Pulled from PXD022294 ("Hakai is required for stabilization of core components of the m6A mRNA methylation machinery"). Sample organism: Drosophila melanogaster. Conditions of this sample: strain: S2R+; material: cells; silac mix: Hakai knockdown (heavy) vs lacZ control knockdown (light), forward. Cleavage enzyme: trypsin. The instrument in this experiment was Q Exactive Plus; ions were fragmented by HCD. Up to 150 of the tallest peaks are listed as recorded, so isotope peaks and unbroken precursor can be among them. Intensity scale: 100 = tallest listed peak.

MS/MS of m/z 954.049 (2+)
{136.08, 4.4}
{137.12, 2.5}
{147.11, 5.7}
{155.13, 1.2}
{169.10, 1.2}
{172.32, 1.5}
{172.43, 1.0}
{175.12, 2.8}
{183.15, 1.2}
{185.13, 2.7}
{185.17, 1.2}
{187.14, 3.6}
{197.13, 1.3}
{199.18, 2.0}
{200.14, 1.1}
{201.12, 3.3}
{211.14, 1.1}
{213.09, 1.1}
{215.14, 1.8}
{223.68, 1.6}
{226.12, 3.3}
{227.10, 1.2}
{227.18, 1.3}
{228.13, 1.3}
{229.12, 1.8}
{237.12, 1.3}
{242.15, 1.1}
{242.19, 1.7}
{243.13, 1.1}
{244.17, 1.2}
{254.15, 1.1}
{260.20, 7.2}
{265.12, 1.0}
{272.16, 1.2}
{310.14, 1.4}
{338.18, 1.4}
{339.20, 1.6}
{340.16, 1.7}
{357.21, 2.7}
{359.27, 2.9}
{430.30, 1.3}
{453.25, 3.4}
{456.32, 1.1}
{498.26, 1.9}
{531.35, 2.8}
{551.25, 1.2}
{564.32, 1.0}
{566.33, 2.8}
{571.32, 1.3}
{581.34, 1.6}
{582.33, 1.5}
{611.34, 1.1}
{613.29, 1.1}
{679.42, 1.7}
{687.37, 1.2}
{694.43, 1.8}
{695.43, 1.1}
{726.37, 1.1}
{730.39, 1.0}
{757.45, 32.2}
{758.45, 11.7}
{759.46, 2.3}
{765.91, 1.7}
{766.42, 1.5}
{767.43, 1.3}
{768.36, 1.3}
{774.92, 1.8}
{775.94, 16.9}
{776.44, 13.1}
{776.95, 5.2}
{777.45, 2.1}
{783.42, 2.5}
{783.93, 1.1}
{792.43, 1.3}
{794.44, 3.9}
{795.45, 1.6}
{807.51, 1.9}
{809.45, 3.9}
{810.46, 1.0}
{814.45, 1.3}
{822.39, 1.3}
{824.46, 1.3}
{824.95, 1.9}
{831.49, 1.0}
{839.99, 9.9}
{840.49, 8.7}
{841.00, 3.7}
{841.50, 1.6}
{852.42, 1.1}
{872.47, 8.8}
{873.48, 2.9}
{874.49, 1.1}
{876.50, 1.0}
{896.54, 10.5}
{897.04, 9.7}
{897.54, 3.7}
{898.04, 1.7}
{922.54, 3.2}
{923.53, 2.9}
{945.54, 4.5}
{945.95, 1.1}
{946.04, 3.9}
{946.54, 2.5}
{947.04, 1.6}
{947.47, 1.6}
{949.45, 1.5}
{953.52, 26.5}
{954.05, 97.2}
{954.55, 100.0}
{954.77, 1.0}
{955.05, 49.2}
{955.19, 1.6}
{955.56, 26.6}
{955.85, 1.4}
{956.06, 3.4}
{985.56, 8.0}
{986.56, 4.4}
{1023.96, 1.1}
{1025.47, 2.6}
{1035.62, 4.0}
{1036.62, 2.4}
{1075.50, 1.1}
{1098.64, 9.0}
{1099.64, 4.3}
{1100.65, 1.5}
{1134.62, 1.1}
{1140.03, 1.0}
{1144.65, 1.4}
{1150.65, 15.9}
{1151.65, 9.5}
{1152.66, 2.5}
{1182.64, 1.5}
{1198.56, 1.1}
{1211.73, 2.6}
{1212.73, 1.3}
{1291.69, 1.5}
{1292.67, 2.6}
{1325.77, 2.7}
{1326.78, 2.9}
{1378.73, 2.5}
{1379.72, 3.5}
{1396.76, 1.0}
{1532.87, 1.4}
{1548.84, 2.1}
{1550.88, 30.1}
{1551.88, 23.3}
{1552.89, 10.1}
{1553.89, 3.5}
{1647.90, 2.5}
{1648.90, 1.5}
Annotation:
m/z 147.11: y1
m/z 260.20: y2
m/z 359.27: y3
m/z 430.30: y4
m/z 531.35: y5
m/z 757.45: y7
m/z 872.47: y8
m/z 985.56: y9
m/z 1098.64: y10
m/z 1211.73: y11
m/z 1325.77: y12
m/z 1550.88: y14
m/z 775.94: y14^2+
m/z 839.99: y15^2+
m/z 896.54: y16^2+
m/z 229.12: b2
m/z 357.21: b3
m/z 582.33: b5
m/z 809.45: b7
m/z 922.54: b8
m/z 1035.62: b9
m/z 1150.65: b10
m/z 1548.84: b14
m/z 774.92: b14^2+
m/z 1647.90: b15
m/z 824.46: b15^2+
m/z 242.19: y2-H2O
m/z 1532.87: y14-H2O
m/z 767.43: y14-NH3^2+
m/z 339.20: b3-H2O
m/z 564.32: b5-H2O
m/z 792.43: b7-NH3
m/z 730.39: b13-H2O^2+
m/z 765.91: b14-H2O^2+
m/z 201.12: a2
m/z 945.54: parent-NH3^2+
m/z 954.05: parent^2+
m/z 199.18: LL-CO internal
m/z 200.14: NL-CO internal
m/z 213.09: DP internal
m/z 226.12: PQ internal
m/z 227.10: PE internal
m/z 227.18: LL internal
m/z 228.13: NL internal
m/z 254.15: TAV-H2O internal
m/z 272.16: TAV internal
m/z 340.16: PQN internal
m/z 453.25: PQNL internal
m/z 498.26: PETAV internal
m/z 566.33: PQNLL internal
m/z 611.34: PETAVL internal
m/z 679.42: PQNLLL internal
m/z 758.45: y7 isotope
m/z 759.46: y7 2nd isotope
m/z 766.42: b14-H2O^2+ isotope
m/z 776.44: y14^2+ isotope
m/z 776.95: y14^2+ 2nd isotope
m/z 777.45: y14^2+ 3rd isotope
m/z 810.46: b7 isotope
m/z 824.95: b15^2+ isotope
m/z 840.49: y15^2+ isotope
m/z 841.00: y15^2+ 2nd isotope
m/z 841.50: y15^2+ 3rd isotope
m/z 873.48: y8 isotope
m/z 874.49: y8 2nd isotope
m/z 897.04: y16^2+ isotope
m/z 897.54: y16^2+ 2nd isotope
m/z 898.04: y16^2+ 3rd isotope
m/z 946.04: parent-NH3^2+ isotope
m/z 946.54: parent-NH3^2+ 2nd isotope
m/z 947.04: parent-NH3^2+ 3rd isotope
m/z 954.55: parent^2+ isotope
m/z 955.05: parent^2+ 2nd isotope
m/z 955.56: parent^2+ 3rd isotope
m/z 986.56: y9 isotope
m/z 1036.62: b9 isotope
m/z 1099.64: y10 isotope
m/z 1100.65: y10 2nd isotope
m/z 1151.65: b10 isotope
m/z 1152.66: b10 2nd isotope
m/z 1212.73: y11 isotope
m/z 1326.78: y12 isotope
m/z 1551.88: y14 isotope
m/z 1552.89: y14 2nd isotope
m/z 1553.89: y14 3rd isotope
m/z 1648.90: b15 isotope
Candidate: DIKPQNLLLDPETAVLK [0.99]
Elemental formula: C86H147N21O27; Backbone bonds with an ion: 14 of 16; Residues the ladder does not order: P4-Q5, P11-E12